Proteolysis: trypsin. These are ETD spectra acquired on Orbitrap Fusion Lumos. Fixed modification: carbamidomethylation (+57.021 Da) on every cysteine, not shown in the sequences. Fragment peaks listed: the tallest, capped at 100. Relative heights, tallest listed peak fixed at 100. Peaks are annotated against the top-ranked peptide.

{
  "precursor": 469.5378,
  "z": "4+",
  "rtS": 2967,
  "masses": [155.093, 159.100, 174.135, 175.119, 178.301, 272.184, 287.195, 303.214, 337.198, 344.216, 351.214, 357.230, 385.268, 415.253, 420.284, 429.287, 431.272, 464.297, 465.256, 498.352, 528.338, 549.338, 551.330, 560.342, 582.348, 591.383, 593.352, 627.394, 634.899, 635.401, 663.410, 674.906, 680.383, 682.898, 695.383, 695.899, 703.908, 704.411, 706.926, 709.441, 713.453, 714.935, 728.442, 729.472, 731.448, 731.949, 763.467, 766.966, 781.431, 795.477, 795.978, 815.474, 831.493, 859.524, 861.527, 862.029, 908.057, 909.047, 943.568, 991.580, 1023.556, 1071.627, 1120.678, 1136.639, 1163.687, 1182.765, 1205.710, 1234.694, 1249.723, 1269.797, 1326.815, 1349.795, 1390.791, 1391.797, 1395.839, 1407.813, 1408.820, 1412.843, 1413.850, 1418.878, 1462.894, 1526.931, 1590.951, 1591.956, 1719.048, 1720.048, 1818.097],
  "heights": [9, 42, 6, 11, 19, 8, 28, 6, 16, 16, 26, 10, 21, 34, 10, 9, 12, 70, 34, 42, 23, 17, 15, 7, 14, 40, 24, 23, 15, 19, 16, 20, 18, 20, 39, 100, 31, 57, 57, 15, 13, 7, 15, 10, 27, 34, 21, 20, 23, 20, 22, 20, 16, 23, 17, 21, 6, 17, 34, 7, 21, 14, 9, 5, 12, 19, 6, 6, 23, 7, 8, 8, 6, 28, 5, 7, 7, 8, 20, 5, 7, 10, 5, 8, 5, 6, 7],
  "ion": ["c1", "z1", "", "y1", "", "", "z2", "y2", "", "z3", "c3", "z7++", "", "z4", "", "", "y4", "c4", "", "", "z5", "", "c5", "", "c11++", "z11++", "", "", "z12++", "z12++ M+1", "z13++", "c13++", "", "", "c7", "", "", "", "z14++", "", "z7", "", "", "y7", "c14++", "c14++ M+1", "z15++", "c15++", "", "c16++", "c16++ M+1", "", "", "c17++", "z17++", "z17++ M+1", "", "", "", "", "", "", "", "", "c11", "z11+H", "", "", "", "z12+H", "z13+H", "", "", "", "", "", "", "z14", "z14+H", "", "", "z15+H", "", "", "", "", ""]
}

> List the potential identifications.
HVPLSGSQIVKGKLAGKR
Match confidence: high, 99%
Also possible: none